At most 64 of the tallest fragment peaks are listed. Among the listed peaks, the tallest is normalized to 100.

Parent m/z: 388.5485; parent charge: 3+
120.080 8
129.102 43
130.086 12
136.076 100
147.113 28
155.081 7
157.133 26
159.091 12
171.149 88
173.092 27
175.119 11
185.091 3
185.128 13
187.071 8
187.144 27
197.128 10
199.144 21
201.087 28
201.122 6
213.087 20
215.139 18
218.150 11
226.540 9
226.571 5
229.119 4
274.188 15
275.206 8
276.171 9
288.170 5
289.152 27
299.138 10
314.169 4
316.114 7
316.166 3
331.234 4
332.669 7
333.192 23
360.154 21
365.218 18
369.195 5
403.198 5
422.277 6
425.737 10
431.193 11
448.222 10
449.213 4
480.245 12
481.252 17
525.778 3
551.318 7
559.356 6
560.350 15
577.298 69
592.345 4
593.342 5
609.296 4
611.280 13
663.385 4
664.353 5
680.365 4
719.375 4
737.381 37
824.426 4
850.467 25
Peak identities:
120.08 imm(F)
129.10 y1-H2O
130.09 y1-NH3
147.11 y1
157.13 a2
185.13 b2
275.21 y2
314.17 b3
316.11 internal GEE
369.20 y6++
422.28 y3
425.74 y7++
481.25 y8-H2O++
525.78 y9++
551.32 y4
680.37 y5
719.38 y6-H2O
737.38 y6
850.47 y7
What it could be:
  IAELGEEFKK: 0.99
Chemical formula: C53H86N12O17
Error: +0.2 ppm
Share of listed intensity explained: 27%
Cleavages seen: 9 of 9
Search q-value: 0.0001
From protein: Protein-export membrane protein SecF (secF, H9UE73)
Residues: 61-70
Species: Fervidobacterium pennivorans
Order not fixed by the main ion series: none

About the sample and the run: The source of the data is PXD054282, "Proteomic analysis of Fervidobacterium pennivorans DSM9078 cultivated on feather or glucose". Sample source (organism): Fervidobacterium pennivorans DSM 9078. Sample conditions: strain: DSM 9078; genome: CP003260. Proteolysis: trypsin. The experiment used Orbitrap Exploris 480 as its mass spectrometer.